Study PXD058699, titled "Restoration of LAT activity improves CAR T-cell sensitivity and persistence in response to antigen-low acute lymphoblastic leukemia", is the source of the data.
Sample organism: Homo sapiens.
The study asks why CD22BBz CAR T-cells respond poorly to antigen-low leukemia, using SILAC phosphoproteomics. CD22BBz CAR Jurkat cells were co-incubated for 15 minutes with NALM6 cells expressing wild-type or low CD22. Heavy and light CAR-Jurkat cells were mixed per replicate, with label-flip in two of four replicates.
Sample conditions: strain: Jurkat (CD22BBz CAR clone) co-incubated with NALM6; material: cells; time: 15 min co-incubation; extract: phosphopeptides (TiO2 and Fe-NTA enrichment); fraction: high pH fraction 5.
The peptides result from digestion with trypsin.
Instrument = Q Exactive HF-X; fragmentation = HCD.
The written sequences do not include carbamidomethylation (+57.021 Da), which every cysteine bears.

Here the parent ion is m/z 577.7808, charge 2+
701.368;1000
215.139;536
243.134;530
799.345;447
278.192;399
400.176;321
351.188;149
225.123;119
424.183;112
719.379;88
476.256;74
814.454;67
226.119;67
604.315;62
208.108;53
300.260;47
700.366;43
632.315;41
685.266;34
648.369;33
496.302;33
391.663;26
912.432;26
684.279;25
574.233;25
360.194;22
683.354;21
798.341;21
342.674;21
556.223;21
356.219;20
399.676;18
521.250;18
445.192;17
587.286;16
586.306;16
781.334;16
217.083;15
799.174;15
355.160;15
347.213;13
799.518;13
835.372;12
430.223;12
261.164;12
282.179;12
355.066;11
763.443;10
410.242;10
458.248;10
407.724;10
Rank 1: ELIPQES[+79.9663]PR[+6.0201] (high, 99%)
Molecular formula: C40[13C]6H78N13O19P
Calculated mass: 1153.5476 Da
Bonds covered: 5 of 8
Source protein: Splicing factor ESS-2 homolog (ESS2, Q96DF8)
Position in protein: 286-294
Protein's organism: Homo sapiens
Residues the ladder does not order: E1-L2, P4-Q5, P8-R9
Peaks accounted for: y2 at 278.192, y3 at 445.192, y4 at 574.233, y6 at 799.345, y6²⁺ at 400.176, y7 at 912.432, b2 at 243.134, b3 at 356.219, y2-NH3 at 261.164, y3-H3PO4 at 347.213, y4-H3PO4 at 476.256, y4-H2O at 556.223, y5-H3PO4 at 604.315, y5-H2O at 684.279, y5-NH3 at 685.266, y6-H3PO4 at 701.368, y6-H2O at 781.334, y6-H3PO4²⁺ at 351.188, y6-NH3²⁺ at 391.663, y7-H3PO4 at 814.454, b2-H2O at 225.123, a2 at 215.139, int PQ at 226.119, int PQE at 355.160